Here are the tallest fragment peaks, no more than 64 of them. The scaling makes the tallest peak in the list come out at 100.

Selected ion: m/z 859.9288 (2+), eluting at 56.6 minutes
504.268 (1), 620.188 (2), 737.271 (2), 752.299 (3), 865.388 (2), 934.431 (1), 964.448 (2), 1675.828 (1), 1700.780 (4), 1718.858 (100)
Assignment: TAQSGALRDVSEELSR
Probability correct: 60%
Other candidates: none in contention
Precursor neutral mass: 1717.843 Da
Fragment assignments:
504.268	y4+
934.431	y8+
1718.858	prec+

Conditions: This sample is of Homo sapiens origin. Recorded for this sample: material: esophageal biopsy. The protein sample was treated with trypsin for digestion. Note that the instrument was timsTOF Pro 2.